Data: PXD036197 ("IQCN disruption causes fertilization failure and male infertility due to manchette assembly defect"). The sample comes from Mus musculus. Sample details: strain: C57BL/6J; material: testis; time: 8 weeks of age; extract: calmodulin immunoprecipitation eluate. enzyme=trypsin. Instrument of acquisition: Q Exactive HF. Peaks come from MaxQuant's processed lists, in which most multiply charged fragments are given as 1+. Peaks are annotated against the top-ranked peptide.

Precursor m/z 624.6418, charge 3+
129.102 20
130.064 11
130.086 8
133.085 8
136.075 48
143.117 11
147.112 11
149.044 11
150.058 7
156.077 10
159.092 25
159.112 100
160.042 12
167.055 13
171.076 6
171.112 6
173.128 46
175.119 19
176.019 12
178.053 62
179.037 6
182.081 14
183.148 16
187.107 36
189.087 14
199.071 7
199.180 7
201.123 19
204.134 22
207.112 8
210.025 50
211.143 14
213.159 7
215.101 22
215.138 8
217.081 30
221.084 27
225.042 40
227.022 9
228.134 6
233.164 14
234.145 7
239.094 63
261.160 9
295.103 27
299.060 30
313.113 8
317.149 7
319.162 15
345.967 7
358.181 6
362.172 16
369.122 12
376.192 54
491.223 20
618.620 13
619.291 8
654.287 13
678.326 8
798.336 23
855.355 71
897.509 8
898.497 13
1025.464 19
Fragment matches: y_9 at 855.355, y_4 at 376.192, imm Y at 136.075, a_2 at 173.128, y_8 at 798.336, y_5 at 491.223, y_1 at 175.119, y_11 at 1025.464, b_2 at 201.123, y_6 at 654.287, int(GIG) at 228.134, y_4-18 at 358.181
Leading candidate: TVIGSEFIGIGGSYDGSGR, very likely
Modified residues: none; Chemical formula: C81H126N22O29; Mass error: -1.4 ppm; Matched intensity: 27%; Bond coverage: 8 of 18; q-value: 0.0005; Protein: Dipeptidase 3 (Dpep3, Q9DA79); Location: 344-362; Taxon: Mus musculus